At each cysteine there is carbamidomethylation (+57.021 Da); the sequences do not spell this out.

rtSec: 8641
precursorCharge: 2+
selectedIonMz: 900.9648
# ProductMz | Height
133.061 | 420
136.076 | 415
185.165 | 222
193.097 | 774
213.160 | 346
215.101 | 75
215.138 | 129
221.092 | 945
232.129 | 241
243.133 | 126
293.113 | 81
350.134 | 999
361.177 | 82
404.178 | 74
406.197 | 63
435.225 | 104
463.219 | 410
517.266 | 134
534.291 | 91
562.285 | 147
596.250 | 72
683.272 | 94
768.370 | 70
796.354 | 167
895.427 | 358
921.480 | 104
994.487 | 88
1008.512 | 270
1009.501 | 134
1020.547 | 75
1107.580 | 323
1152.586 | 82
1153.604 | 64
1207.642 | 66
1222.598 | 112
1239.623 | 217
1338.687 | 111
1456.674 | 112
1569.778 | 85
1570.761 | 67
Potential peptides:
- GYELVSGGTENHLVLVN | 90%
Calculated mass: 1799.9054 Da
Mass error: +5.4 ppm
Bonds covered: 7 of 16
Termini: one end was not made by the enzyme
Assigned peaks: 350.134 b3; 221.092 b2; 193.097 a2; 133.061 y1; 136.076 Y immonium; 463.219 b4; 213.160 int. LV; 232.129 y2; 185.165 int. LV-CO; 1239.623 y12; 562.285 b5; 215.138 int. EL-CO; 243.133 int. EL; 1222.598 y12-NH3; 1338.687 y13; 435.225 a4; 534.291 a5; 1569.778 b15; 1152.586 y11; 293.113 int. YE; 215.101 y2-NH3; 1020.547 y9-H2O; 406.197 int. YEL

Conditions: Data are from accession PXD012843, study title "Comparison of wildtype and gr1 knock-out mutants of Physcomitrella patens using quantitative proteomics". In terms of species, the sample is from Physcomitrium patens. The sample: material: protonema; treatment: low light; mixed genotypes: wild type background (plastid roGFP2 sensor line) and gr1 knockout. enzyme=trypsin. Mass spectrometer Q Exactive, fragmentation HCD.